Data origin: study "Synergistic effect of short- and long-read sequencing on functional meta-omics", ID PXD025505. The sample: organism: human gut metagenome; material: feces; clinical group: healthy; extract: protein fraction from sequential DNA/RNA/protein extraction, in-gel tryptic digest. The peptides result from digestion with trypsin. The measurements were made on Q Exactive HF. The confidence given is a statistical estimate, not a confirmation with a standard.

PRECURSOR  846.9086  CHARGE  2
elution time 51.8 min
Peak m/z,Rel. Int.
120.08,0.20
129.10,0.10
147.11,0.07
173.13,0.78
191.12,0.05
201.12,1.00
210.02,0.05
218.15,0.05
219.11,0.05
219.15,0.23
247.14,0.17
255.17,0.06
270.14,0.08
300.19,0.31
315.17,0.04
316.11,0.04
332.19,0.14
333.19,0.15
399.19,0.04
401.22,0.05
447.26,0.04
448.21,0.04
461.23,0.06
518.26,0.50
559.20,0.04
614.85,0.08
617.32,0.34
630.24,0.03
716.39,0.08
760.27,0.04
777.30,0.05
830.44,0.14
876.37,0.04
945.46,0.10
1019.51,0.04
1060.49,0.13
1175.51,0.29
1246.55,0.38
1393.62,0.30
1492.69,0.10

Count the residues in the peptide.
Its length is 16 residues.

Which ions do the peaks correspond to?
120.08: immonium F | 129.10: y1-H2O+ | 147.11: y1+ | 173.13: a2+ | 191.12: int FA-CO | 201.12: b2+ | 218.15: y2+ | 219.11: int FA | 219.15: int VF-CO | 247.14: int VF | 300.19: b3+ | 315.17: y3-NH3+ | 332.19: y3+ | 447.26: b4+ | 461.23: y4+ | 518.26: y5+ | 617.32: y6+ | 716.39: y7+ | 830.44: y8+ | 945.46: y9+ | 1060.49: y10+ | 1175.51: y11+ | 1246.55: y12+ | 1393.62: y13+ | 1492.69: y14+

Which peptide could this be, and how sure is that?
- TVVFADDDNVVGENAK - 99%

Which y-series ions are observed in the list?
y1, y2, y3, y4, y5, y6, y7, y8, y9, y10, y11, y12, y13 and y14.